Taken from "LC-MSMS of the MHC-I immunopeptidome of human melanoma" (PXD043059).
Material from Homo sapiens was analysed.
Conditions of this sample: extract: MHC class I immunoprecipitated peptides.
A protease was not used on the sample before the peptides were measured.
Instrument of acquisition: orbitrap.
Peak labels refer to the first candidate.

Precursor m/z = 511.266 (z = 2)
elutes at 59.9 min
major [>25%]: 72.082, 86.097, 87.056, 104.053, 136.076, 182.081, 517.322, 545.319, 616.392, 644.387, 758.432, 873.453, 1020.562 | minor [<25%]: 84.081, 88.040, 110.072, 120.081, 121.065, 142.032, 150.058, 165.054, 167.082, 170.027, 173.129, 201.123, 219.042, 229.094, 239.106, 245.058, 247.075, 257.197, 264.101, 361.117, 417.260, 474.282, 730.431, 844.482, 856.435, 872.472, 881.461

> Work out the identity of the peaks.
[(150.058, "y1"), (264.101, "y2"), (417.260, "b3"), (474.282, "b4"), (545.319, "b5"), (644.387, "b6"), (758.432, "b7"), (872.472, "b8"), (247.075, "y2-NH3"), (361.117, "y3-NH3"), (517.322, "a5"), (616.392, "a6"), (730.431, "a7"), (844.482, "a8"), (229.094, "internal NN"), (72.082, "imm. V"), (86.097, "imm. L/I"), (87.056, "imm. N"), (104.053, "imm. M"), (120.081, "imm. F")]

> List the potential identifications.
RFIGAVNNM
Certainty: 0.99
Could also be: n/a

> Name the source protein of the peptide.
Mid1-interacting protein 1 (MID1IP1, Q9NPA3), residues 20 to 28.

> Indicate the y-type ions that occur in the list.
y1 and y2.

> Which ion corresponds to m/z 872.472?
The peak at m/z 872.472 is b8: the first 8 residues (RFIGAVNN), charge 1+.